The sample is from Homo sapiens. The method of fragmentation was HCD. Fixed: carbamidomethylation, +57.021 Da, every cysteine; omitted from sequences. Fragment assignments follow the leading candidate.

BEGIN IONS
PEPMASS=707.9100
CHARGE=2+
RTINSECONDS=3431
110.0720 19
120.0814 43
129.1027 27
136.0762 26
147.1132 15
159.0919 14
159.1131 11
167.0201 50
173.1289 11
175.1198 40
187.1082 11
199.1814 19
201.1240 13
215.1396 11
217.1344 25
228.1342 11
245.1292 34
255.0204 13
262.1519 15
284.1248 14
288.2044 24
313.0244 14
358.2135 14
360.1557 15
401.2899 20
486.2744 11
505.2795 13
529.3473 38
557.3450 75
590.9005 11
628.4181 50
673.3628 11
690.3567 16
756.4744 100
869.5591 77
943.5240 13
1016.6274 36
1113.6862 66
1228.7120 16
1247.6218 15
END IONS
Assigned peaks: y6 (756.47), y7 (869.56), y9++ (557.35), y9 (1113.69), y5 (628.42), imm F (120.08), y1 (175.12), y4 (529.35), y8 (1016.63), int. PF (245.13), int. PF-CO (217.13), y2 (288.20), y3 (401.29), y10 (1228.71), int. DPF (360.16), int. PFL (358.21), b3-H2O (284.12), b2 (187.11), int. QV (228.13), a2 (159.11), int. PFLQ (486.27)
Candidate: VSDPFLQVQILR
Assignment confidence: 99%
Alternative assignments: -
Formula: C65H107N17O18 | Calculated monoisotopic mass: 1413.7980 Da | Intensity explained: 69% | Cleavages seen: 10 of 11 | Protein's organism: Homo sapiens | Measured neutral mass: 1413.805 Da